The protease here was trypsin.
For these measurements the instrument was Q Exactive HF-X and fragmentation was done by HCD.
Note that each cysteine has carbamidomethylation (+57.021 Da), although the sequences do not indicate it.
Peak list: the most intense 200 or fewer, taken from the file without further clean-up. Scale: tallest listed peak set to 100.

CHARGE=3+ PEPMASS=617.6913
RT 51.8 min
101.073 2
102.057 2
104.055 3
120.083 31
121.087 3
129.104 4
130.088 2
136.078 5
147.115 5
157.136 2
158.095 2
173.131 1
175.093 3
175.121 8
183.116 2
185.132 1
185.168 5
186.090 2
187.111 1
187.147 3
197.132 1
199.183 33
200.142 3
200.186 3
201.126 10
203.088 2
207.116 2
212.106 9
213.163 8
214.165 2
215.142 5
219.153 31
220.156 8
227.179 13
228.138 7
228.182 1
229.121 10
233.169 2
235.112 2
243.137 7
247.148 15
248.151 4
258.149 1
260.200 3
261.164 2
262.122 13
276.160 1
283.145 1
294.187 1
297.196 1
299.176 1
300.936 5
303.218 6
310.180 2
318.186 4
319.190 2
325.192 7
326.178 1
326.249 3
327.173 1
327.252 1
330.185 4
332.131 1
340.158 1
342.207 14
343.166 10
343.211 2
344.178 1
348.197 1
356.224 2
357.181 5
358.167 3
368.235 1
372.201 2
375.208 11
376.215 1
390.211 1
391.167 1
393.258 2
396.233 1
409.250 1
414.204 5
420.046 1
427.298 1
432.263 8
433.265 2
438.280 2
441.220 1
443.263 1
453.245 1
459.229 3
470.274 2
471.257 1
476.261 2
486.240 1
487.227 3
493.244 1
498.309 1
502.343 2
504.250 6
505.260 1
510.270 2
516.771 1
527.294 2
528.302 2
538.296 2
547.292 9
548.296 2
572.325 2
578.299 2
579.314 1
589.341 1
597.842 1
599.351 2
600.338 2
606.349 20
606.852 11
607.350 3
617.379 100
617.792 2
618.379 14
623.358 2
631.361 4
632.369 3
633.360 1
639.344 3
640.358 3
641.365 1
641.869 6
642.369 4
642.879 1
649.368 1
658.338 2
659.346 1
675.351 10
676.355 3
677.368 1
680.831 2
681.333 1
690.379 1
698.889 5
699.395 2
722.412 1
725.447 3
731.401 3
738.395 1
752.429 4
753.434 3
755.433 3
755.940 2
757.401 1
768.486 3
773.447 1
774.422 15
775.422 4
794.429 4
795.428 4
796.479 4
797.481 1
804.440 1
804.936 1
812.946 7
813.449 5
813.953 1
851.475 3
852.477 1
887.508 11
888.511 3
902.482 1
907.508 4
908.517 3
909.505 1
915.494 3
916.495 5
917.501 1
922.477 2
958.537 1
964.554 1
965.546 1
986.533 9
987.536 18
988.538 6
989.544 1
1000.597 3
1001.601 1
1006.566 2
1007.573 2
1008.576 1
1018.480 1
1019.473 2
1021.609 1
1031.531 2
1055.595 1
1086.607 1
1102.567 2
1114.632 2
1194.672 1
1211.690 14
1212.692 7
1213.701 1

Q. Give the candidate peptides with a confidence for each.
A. LLDLNAPNIIVQN[Deamidated]EKR
Chance of being right: 0.99

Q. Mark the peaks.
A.
199.183	a(2)
606.349	y(10)++
774.422	y(6)
342.207	b(3)
1211.690	y(10)
227.179	b(2)
887.508	y(7)
606.852	y(10)++ isotope
675.351	y(5)
343.166	int(DLN)
547.292	y(4)
432.263	y(3)
175.121	y(1)
812.946	y(14)++
325.192	int(PNI)
1212.692	y(10) isotope
641.869	y(11)++
303.218	y(2)
813.449	y(14)++ isotope
414.204	int(DLNA)
698.889	y(12)++
775.422	y(6) isotope
642.369	y(11)++ isotope
888.511	y(7) isotope
200.186	a(2) isotope
1000.597	y(8)
755.433	y(13)++
326.249	int(IIV)
851.475	b(8)
676.355	y(5) isotope
607.350	y(10)++ 2nd isotope
438.280	int(PNII)
343.211	b(3) isotope
755.940	y(13)++ isotope
101.073	Q immonium
158.095	y(1)-NH3
699.395	y(12)++ isotope
548.296	y(4) isotope
102.057	E immonium
1114.632	y(9)
433.265	y(3) isotope
597.842	y(10)-NH3++
228.182	b(2) isotope
804.440	y(14)-NH3++
804.936	y(14)-NH3++ isotope
283.145	int(NAP)
1213.701	y(10) 2nd isotope
327.252	int(IIV) isotope
964.554	b(9)
299.176	int(LNA)
690.379	y(12)-NH3++
633.360	y(11)-NH3++
852.477	b(8) isotope
1001.601	y(8) isotope
1194.672	y(10)-NH3
757.401	y(6)-NH3
813.953	y(14)++ 2nd isotope

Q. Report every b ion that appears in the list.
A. b2, b3, b8 and b9.

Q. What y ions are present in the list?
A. y1, y2, y3, y4, y5, y6, y7, y8, y9, y10, y11, y12, y13 and y14.

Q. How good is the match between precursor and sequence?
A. Against the calculated m/z of 617.6827, the error is +14.0 ppm.

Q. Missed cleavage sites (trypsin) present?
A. 1, located after K15.